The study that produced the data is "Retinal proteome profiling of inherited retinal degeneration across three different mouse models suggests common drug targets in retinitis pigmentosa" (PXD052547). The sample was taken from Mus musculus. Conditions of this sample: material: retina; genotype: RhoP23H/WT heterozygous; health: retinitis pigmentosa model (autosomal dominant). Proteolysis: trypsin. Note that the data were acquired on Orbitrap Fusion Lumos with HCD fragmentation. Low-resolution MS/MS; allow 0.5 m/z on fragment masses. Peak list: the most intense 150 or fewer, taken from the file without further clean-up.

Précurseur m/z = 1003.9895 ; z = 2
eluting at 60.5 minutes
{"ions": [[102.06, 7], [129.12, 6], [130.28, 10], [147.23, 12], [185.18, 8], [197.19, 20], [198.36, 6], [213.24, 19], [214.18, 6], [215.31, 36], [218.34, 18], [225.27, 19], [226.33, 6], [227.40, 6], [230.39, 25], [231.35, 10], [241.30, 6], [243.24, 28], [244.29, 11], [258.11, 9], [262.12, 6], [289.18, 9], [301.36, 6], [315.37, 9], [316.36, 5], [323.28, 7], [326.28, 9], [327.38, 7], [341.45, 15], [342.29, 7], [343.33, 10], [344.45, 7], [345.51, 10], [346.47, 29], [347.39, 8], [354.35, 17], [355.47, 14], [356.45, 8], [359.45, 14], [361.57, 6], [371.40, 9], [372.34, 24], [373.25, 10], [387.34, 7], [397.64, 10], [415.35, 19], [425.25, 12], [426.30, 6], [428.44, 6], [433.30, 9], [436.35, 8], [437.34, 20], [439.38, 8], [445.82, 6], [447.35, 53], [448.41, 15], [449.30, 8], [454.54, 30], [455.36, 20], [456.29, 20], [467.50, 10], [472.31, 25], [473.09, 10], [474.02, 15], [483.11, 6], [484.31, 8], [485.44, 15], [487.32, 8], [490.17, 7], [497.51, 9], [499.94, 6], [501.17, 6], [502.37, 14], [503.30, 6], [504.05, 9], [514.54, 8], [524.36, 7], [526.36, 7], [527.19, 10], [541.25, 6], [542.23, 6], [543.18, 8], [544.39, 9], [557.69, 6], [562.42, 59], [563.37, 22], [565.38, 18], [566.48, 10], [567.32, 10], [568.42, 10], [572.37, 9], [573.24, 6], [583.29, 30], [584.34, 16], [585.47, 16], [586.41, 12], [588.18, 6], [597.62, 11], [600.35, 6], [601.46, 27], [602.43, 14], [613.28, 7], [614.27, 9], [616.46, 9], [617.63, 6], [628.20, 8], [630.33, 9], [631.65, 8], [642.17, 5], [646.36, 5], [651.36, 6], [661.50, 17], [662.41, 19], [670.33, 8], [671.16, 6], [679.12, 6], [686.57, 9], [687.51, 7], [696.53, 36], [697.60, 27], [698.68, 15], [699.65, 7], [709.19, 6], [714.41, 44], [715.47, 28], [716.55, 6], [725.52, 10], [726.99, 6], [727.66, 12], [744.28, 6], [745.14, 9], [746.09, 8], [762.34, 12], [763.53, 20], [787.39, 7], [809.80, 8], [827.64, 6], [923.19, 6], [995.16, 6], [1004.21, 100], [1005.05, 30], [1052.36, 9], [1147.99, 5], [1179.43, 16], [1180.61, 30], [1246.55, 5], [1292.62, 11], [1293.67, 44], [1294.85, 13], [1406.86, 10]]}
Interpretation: ELETQLLEQ[+0.9840]C[+57.0215]TVDTGAAK
How sure: 60%
Alternatives: ELETQLLEQC[+57.0215]TVDTGAAK at M+1 35%
The 1 Da shift has two readings: isotope or deamidation.
Species: Mus musculus
Matched peaks (top candidate): 147.23 = y1 | 218.34 = y2 | 289.18 = y3 | 346.47 = y4 | 447.35 = y5 | 562.42 = y6 | 661.50 = y7 | 526.36 = y10++ | 1180.61 = y11 | 1293.67 = y12 | 1406.86 = y13 | 243.24 = b2 | 372.34 = b3 | 601.46 = b5 | 714.41 = b6 | 827.64 = b7 | 544.39 = y6-H2O | 225.27 = b2-H2O | 354.35 = b3-H2O | 583.29 = b5-H2O | 696.53 = b6-H2O | 102.06 = a1 | 215.31 = a2 | 995.16 = p-H2O++ | 448.41 = y5 isotope | 563.37 = y6 isotope | 602.43 = b5 isotope | 1294.85 = y12 isotope